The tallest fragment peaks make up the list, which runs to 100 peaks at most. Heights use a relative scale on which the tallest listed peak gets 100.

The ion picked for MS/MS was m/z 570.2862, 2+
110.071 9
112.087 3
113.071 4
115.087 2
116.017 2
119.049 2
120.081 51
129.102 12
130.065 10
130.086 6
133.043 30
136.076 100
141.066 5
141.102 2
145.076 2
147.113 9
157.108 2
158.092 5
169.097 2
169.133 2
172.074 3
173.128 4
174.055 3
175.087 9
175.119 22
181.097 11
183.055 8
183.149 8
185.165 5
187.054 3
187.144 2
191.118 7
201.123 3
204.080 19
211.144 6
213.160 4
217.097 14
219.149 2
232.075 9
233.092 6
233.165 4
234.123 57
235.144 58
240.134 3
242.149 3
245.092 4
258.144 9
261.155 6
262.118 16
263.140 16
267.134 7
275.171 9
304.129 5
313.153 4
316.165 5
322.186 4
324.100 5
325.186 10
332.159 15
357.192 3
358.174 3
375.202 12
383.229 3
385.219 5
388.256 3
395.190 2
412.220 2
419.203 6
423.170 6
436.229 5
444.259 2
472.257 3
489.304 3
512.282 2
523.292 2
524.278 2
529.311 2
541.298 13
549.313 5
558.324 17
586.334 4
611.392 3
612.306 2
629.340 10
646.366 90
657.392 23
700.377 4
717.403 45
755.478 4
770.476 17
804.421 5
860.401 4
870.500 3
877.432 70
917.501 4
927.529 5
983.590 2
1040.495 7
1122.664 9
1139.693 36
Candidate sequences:
1. VYC[Carbamidomethyl]APLNFR, firm, 99%
PTMs: carbamidomethylation on C3
Elemental formula: C52H78N14O13S
Theoretical neutral mass: 1138.5593 Da
Precursor mass error: -1.3 ppm
Share of listed intensity explained: 63%
Assigned peaks:
112.087 Imm-R-NH3
120.081 Imm-F
133.043 Imm-C(cam)
136.076 Imm-Y
141.102 AP-CO internal
157.108 y(1)-H2O
158.092 y(1)-NH3
169.097 AP internal
175.119 y(1)
183.149 PL-CO internal
204.080 C[Carbamidomethyl]A-CO internal
211.144 PL internal
232.075 C[Carbamidomethyl]A internal
234.123 NF-CO internal
235.144 a(2)
262.118 NF internal
263.140 b(2)
322.186 y(2)
324.100 YC[Carbamidomethyl] internal
325.186 PLN internal
375.202 LNF internal
419.203 y(3)-NH3
423.170 b(3)
436.229 y(3)
472.257 PLNF internal
549.313 y(4)
629.340 y(5)-NH3
646.366 y(5)
700.377 y(6)-NH3
717.403 y(6)
860.401 y(7)-NH3
877.432 y(7)
1040.495 y(8)

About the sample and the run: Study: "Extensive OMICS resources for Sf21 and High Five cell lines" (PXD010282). Organisms in this study: Spodoptera frugiperda and Trichoplusia ni. Sample details: strain: Sf21; material: cells; extract: tryptic peptides, high pH reversed-phase prefractionated; method: MaxQuant Andromeda peak list, HCD FTMS. Proteins were subjected to digestion with trypsin. Fragment peaks have been charge-reduced to 1+ wherever their charge could be determined.